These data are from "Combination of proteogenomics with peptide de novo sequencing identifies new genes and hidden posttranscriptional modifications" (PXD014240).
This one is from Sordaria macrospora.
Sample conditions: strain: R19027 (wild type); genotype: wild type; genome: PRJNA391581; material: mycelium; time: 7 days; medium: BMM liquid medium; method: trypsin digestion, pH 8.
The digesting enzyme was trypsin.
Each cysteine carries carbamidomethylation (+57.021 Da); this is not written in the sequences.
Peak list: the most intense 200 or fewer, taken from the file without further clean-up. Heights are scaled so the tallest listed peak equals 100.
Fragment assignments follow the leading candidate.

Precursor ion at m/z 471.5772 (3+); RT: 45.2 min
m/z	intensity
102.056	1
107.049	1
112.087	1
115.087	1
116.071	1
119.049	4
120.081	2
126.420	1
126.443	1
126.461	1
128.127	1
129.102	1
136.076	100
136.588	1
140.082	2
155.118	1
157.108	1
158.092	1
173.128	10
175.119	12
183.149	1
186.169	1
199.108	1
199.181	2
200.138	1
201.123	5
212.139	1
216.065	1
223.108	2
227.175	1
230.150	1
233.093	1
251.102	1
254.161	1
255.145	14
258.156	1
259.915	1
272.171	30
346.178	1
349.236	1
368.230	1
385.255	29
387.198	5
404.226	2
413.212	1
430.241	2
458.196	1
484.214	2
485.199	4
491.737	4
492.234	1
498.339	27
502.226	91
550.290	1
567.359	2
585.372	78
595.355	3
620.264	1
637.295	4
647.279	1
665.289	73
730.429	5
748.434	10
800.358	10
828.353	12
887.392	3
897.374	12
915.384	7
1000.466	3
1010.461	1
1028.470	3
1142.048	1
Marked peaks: 175.119 = y(1); 272.171 = y(2); 136.588 = y(2)²⁺; 385.255 = y(3); 498.339 = y(4); 585.372 = y(5); 748.434 = y(6); 258.156 = b(2); 387.198 = b(3); 502.226 = b(4); 665.289 = b(5); 828.353 = b(6); 915.384 = b(7); 458.196 = b(7)²⁺; 1028.470 = b(8); 157.108 = y(1)-H2O; 158.092 = y(1)-NH3; 254.161 = y(2)-H2O; 255.145 = y(2)-NH3; 368.230 = y(3)-NH3; 567.359 = y(5)-H2O; 730.429 = y(6)-H2O; 484.214 = b(4)-H2O; 485.199 = b(4)-NH3; 647.279 = b(5)-H2O; 897.374 = b(7)-H2O; 1010.461 = b(8)-H2O; 637.295 = a(5); 800.358 = a(6); 887.392 = a(7); 1000.466 = a(8); 173.128 = int SL-CO; 199.181 = int LI-CO; 201.123 = int SL; 223.108 = int YS-CO; 227.175 = int LI; 233.093 = int YS-H2O; 251.102 = int YS; 102.056 = Imm-E; 112.087 = Imm-R-NH3; 136.076 = Imm-Y
Candidate: RTEDYYSLIPR
ID confidence: very high, 99%
Calculated monoisotopic mass: 1411.7096 Da; Error: +0.1 ppm; Cleavages seen: 9 of 10; Protein match: Peptidase M20 dimerisation domain-containing protein (SMACR_03339, A0A8S8ZIS1); Location: 364-374; Organism: Sordaria macrospora